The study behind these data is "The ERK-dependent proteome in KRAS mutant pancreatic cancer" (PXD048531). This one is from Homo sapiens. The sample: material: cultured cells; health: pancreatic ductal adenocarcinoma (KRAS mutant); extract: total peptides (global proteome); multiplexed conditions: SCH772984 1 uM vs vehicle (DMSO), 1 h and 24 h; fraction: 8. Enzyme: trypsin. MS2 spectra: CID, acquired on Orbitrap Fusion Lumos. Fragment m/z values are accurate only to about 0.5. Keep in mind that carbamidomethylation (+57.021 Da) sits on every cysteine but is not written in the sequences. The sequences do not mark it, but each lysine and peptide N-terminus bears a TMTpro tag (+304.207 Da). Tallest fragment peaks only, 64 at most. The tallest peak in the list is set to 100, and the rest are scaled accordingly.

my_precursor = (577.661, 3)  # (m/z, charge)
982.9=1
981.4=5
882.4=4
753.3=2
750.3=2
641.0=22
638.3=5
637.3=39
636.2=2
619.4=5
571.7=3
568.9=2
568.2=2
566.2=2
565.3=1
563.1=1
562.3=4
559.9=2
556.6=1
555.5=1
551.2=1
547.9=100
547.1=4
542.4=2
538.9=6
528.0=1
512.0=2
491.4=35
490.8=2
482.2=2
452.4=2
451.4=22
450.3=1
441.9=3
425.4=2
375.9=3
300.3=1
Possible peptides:
  M[+15.9949]MGLEVLGEK, favoured
  MM[+15.9949]GLEVLGEK, outside chance
Source protein: RNA cytosine C(5)-methyltransferase NSUN2 (NSUN2, Q08J23)
Location: 701-710
Taxon: Homo sapiens
Annotation (best match):
982.9=1 (unknown)
981.4=5 (b6)
882.4=4 (b5)
753.3=2 (b4)
750.3=2 (y4)
641.0=22 (b9++)
638.3=5 (y3 iso1)
637.3=39 (y3)
636.2=2 (unknown)
619.4=5 (y3-H2O)
571.7=3 (parent-H2O+++)
568.9=2 (unknown)
568.2=2 (unknown)
566.2=2 (unknown)
565.3=1 (unknown)
563.1=1 (unknown)
562.3=4 (y2-H2O)
559.9=2 (unknown)
556.6=1 (unknown)
555.5=1 (unknown)
551.2=1 (unknown)
547.9=100 (b7++)
547.1=4 (unknown)
542.4=2 (unknown)
538.9=6 (b7-H2O++)
528.0=1 (unknown)
512.0=2 (unknown)
491.4=35 (b6++)
490.8=2 (unknown)
482.2=2 (b6-H2O++)
452.4=2 (y1 iso1)
451.4=22 (y1)
450.3=1 (unknown)
441.9=3 (b5++)
425.4=2 (unknown)
375.9=3 (y4++)
300.3=1 (unknown)